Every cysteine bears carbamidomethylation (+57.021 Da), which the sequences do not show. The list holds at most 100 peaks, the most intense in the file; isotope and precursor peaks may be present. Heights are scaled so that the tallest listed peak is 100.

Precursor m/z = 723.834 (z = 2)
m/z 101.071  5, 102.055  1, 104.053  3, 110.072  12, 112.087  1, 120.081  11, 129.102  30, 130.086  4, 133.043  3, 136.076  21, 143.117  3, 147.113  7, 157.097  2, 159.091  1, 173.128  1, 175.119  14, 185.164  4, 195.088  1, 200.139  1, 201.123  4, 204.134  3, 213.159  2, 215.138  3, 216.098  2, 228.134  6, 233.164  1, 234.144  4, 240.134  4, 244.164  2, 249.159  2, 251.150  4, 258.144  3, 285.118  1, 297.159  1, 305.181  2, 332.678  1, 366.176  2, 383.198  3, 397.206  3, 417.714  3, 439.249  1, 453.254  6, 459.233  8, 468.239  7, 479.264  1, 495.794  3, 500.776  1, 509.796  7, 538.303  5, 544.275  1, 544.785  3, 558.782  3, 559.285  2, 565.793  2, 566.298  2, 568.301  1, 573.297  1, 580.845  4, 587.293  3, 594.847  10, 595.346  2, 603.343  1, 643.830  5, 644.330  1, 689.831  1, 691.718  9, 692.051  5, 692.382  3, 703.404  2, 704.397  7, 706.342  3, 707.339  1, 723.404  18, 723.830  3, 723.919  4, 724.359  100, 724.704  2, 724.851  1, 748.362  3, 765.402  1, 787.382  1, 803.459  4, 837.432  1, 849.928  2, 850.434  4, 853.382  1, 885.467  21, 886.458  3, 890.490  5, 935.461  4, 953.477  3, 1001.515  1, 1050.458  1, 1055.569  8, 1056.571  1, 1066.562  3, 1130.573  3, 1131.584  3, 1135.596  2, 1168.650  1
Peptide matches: {"KEDYYGFFYSK": "very likely"}
PTMs: none
Elemental formula: C71H91N13O20
Monoisotopic mass: 1445.6503 Da
Share of listed intensity explained: 20%
Bonds covered: 6 of 10
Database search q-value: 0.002
Observed mass: 1445.653 Da
Cleavage: one end was not made by the enzyme
Order not fixed by the main ion series: K1-E2, D3-Y5, G6-F7
Peaks accounted for:
102.055	imm(E)
120.081	imm(F)
129.102	y1-H2O
130.086	y1-NH3
136.076	imm(Y)
147.113	y1
234.144	y2
240.134	b2-H2O
258.144	b2
366.176	y6-NH3²⁺
397.206	y3
544.275	y4
723.830	p²⁺
748.362	y6
1050.458	b8

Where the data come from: The sample originates from Nematostella vectensis. The digesting enzyme was trypsin. Acquisition details: instrument Q Exactive, fragmentation HCD.